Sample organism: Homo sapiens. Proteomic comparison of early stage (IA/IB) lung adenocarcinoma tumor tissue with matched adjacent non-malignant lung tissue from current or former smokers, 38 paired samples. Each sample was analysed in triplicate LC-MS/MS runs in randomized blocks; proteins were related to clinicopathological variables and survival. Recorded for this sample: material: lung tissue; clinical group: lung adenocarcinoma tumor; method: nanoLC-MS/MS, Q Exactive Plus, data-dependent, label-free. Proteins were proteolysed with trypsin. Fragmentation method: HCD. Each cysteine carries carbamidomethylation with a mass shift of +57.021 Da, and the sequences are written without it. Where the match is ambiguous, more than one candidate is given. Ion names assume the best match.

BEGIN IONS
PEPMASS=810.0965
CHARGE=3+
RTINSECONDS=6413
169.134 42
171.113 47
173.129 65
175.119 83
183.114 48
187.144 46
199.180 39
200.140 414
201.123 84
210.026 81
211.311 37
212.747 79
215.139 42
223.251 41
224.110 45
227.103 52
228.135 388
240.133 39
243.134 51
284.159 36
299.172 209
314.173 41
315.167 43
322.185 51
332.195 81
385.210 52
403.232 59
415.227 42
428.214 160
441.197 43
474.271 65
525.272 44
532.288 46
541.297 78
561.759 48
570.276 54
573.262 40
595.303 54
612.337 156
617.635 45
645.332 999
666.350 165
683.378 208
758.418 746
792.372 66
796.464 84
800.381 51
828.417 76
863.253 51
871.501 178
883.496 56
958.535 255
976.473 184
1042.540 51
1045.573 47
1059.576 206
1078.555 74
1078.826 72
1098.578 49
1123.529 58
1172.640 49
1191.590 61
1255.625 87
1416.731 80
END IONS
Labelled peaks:
* 171.113 = internal LG
* 187.144 = internal LT-CO
* 200.140 = a2
* 201.123 = y2-NH3
* 215.139 = internal LT
* 228.135 = b2
* 243.134 = internal EL
* 299.172 = b3
* 314.173 = internal IAE
* 315.167 = y3-NH3
* 332.195 = y3
* 385.210 = internal AELA
* 403.232 = y4
* 428.214 = b4
* 474.271 = y5
* 541.297 = b5
* 595.303 = b6-NH3
* 612.337 = b6
* 645.332 = y7
* 666.350 = b7-NH3
* 683.378 = b7
* 758.418 = y8
* 796.464 = b8
* 871.501 = y9
* 883.496 = b9
* 958.535 = y10
* 1042.540 = y11-NH3
* 1059.576 = y11
* 1255.625 = b12
* 1416.731 = y14
Plausible peptides:
1. NIAELAALSQDELTSILGNAANAK isolated at M+1 (90%)
Modifications: none
Formula: C103H175N29O38
Monoisotopic mass: 2426.2653 Da
Bond coverage: 18 of 23
From protein: DNA repair endonuclease XPF (ERCC4, Q92889)
Location: 872-895
Organism: Homo sapiens
Order not shown by the fragments: N1-I2, D11-E12, G18-N19, N22-K24